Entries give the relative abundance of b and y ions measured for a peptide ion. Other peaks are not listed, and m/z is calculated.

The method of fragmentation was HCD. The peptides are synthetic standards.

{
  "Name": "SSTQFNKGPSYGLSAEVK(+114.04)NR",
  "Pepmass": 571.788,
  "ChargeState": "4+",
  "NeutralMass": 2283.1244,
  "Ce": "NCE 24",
  "data": [[627.659, 100, "y16+++"], [531.300, 94, "y3"], [630.368, 69, "y4"], [759.411, 49, "y5"], [670.345, 48, "y17+++"], [704.027, 46, "y18+++"], [289.162, 36, "y2"], [175.071, 34, "b2"], [917.480, 33, "y7"], [315.688, 30, "y4++"], [459.244, 29, "y7++"], [830.448, 26, "y6"], [578.636, 19, "y15+++"], [415.728, 17, "y6++"], [544.296, 15, "y9++"], [717.870, 14, "y12++"], [380.209, 13, "y5++"], [625.828, 13, "y10++"], [669.344, 12, "y11++"], [746.381, 12, "y13++"], [940.984, 11, "y16++"], [727.849, 10, "b14++"], [627.791, 9, "b12++"], [266.154, 8, "y3++"], [404.178, 8, "b4"], [478.916, 8, "y12+++"], [515.786, 8, "y8++"], [551.246, 8, "b5"], [827.889, 7, "b16++"], [175.119, 6, "y1"], [684.333, 6, "b13++"], [850.405, 6, "b8"], [474.233, 5, "b9++"], [540.622, 5, "y14+++"], [733.038, 5, "y19+++"], [1087.585, 5, "y9"], [497.923, 4, "y13+++"], [867.450, 4, "y15++"], [517.749, 3, "b10++"], [1034.490, 3, "b10"], [276.119, 2, "b3"], [1254.575, 2, "b12"], [417.554, 1, "y10+++"]]
}

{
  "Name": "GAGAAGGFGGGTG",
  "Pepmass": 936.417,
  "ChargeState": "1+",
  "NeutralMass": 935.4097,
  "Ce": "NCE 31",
  "data": [[495.220, 100, "y6"], [609.263, 84, "y8"], [348.151, 67, "y5"], [552.241, 64, "y7"], [257.124, 59, "b4"], [589.273, 52, "b8"], [680.300, 43, "y9"], [385.183, 39, "b6"], [328.162, 34, "b5"], [646.294, 28, "b9"]]
}

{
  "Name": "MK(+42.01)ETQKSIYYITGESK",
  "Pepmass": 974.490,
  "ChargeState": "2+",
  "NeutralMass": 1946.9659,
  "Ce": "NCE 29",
  "data": [[521.257, 100, "y5"], [302.153, 95, "b2"], [234.145, 70, "y2"], [431.196, 63, "b3"], [1160.583, 51, "y10"], [420.209, 44, "y4"], [960.467, 43, "y8"], [797.404, 39, "y7"], [634.341, 37, "y6"], [1288.678, 31, "y11"], [532.244, 21, "b4"], [1517.785, 18, "y13"], [1646.827, 18, "y14"], [908.970, 17, "y15++"], [988.513, 17, "b8"], [1073.551, 16, "y9"], [1416.737, 16, "y12"], [660.302, 15, "b5"], [147.113, 14, "y1"], [788.397, 13, "b6"], [875.429, 13, "b7"], [1427.724, 13, "b11"], [823.917, 7, "y14++"], [1151.577, 7, "b9"], [363.187, 6, "y3"], [657.824, 6, "b10++"], [714.366, 5, "b11++"], [1314.640, 5, "b10"], [759.396, 4, "y13++"]]
}

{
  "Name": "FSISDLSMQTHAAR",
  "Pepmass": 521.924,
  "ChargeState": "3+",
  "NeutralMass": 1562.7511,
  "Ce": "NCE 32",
  "data": [[901.431, 100, "y8"], [175.119, 81, "y1"], [608.791, 80, "y11++"], [814.399, 57, "y7"], [555.300, 55, "y5"], [683.358, 54, "y6"], [235.108, 50, "b2"], [507.761, 42, "y9++"], [451.219, 41, "y8++"], [454.252, 37, "y4"], [565.275, 28, "y10++"], [665.333, 28, "y12++"], [317.193, 27, "y3"], [1216.574, 20, "y11"], [246.156, 19, "y2"], [1129.542, 15, "y10"], [1014.515, 14, "y9"], [407.703, 11, "y7++"]]
}

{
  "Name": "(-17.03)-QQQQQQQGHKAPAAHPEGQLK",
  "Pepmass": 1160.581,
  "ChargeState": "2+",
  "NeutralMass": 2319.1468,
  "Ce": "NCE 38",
  "data": [[671.372, 100, "y6"], [368.156, 52, "b3"], [240.098, 35, "b2"], [1047.558, 33, "y10"], [1202.566, 29, "b10"], [496.215, 28, "b4"], [445.277, 23, "y4"], [624.274, 20, "b5"], [1118.595, 20, "y11"], [1074.471, 12, "b9"], [1273.603, 12, "b11"], [808.431, 10, "y7"], [1512.730, 10, "b14"], [574.320, 9, "y5"], [1246.690, 9, "y12"], [260.197, 7, "y2"], [879.468, 7, "y8"]]
}

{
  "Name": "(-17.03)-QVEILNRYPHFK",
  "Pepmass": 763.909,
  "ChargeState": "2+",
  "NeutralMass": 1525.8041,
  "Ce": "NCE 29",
  "data": [[617.322, 100, "b10++"], [294.181, 58, "y2"], [999.526, 38, "b8"], [528.293, 34, "y4"], [1233.637, 32, "b10"], [836.462, 27, "b7"], [453.234, 24, "b4"], [691.356, 23, "y5"], [340.150, 22, "b3"], [690.857, 22, "b11++"], [594.338, 18, "y9++"], [1074.584, 16, "y8"], [961.500, 15, "y7"], [431.240, 13, "y3"], [418.735, 12, "b7++"], [147.113, 11, "y1"], [537.796, 9, "y8++"], [211.108, 7, "b2"], [566.318, 6, "b5"], [658.859, 6, "y10++"], [481.254, 5, "y7++"], [847.457, 5, "y6"], [1096.579, 5, "b9"], [500.267, 2, "b8++"], [1187.668, 2, "y9"], [1380.706, 2, "b11"], [548.793, 1, "b9++"]]
}